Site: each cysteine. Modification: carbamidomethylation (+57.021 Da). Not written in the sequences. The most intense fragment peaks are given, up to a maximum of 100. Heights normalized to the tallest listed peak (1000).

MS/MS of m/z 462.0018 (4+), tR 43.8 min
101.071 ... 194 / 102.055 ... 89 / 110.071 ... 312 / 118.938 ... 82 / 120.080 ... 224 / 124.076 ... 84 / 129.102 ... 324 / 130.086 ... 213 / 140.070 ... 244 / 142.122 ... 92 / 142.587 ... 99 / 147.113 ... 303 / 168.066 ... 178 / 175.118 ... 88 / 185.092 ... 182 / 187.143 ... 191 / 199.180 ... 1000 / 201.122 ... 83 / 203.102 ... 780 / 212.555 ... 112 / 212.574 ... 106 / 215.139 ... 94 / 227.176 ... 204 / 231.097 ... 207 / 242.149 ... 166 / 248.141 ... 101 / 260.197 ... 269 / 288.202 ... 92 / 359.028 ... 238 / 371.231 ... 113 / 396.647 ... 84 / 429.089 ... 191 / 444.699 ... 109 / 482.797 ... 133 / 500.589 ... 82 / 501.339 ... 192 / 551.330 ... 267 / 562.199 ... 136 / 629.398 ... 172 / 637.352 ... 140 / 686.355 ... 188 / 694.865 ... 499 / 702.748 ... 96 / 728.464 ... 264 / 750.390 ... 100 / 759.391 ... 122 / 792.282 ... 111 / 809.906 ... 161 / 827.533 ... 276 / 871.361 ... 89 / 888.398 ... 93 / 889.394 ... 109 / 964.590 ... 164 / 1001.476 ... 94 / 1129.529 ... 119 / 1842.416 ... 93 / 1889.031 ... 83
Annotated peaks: y1 +K at 147.11, y2 +L at 260.20, y4 +LQ at 501.34, y5 +Q at 629.40, y6 +V at 728.46, y7 +V at 827.53, y8 +H at 964.59, y8^2+ at 482.80, y9^2+ +H at 551.33, y11^2+ +GD at 637.35, y12^2+ +N(deam) at 694.87, y13^2+ +E at 759.39, y14^2+ +T at 809.91, b2 +II at 227.18, y1-18 at 129.10, y1-17 at 130.09, y3-17 at 371.23, y12-17^2+ at 686.36, a2 at 199.18, int IT-28 at 187.14, int TE-28 at 203.10, int IT at 215.14, int TE at 231.10, int QL at 242.15, immonium Q at 101.07, immonium E at 102.06, immonium H at 110.07
What it could be:
1) IITEN(deam)GDHHVVQLQLK | 0.99
Modified residues: deamidation on N5 | Elemental formula: C81H133N23O26 | Share of listed intensity explained: 66% | Cleavages seen: 12 of 15 | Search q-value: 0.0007 | Neutral mass: 1843.978 Da | Stretches of unproven order: G6-D7, L13-Q14

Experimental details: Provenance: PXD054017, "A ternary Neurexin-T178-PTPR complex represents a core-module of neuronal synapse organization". Organisms in this study: Mus musculus and Rattus norvegicus. The protein sample was treated with trypsin for digestion.